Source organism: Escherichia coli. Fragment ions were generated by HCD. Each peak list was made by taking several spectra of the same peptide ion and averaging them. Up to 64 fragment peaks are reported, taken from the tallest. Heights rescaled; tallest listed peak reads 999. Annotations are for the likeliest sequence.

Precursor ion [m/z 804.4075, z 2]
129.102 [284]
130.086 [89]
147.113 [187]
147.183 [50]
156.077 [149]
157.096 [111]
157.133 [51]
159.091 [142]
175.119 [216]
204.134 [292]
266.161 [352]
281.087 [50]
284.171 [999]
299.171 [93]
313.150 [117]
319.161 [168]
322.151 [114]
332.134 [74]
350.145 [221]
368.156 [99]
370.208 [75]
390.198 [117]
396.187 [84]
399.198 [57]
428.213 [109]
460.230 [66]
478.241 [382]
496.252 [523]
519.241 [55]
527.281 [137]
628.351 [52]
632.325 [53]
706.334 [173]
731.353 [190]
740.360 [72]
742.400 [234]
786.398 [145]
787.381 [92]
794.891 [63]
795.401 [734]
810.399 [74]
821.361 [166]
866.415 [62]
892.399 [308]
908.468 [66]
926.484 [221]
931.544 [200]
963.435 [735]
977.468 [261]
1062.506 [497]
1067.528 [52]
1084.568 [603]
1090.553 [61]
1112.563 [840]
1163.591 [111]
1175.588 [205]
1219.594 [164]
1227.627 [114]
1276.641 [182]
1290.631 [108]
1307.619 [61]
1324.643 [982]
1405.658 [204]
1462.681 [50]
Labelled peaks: y1+ +K at 147.113 | y2+ +H at 284.171 | y3+ +N(deam) at 399.198 | y4+ +P at 496.252 | y7+ +PSW at 866.415 | b5+ at 628.351 | b6+ +N at 742.400 | b8+ +PS at 926.484 | b9+ +W at 1112.563 | b11+ +PN(deam) at 1324.643 | b12++ +H at 731.353 | y1-H2O+ at 129.102 | y1-NH3+ at 130.086 | y2-H2O+ at 266.161 | y4-H2O+ at 478.241 | y8-NH3+ at 963.435 | b8-H2O+ at 908.468 | b11-NH3+ at 1307.619 | a9+ at 1084.568 | prec-H2O++ at 795.401 | internal PN(deam)H at 350.145 | immonium W at 159.091
Best hit: RVWVSNPSWPN(deam)HK (high)
Modifications: deamidation on N11
Calculated monoisotopic mass: 1606.8005 Da
Intensity explained: 59%
Source protein: Aspartate aminotransferase (aspC, P00509)
Position in protein: 122-134
Order taken from the database: R1-S5, P7-S8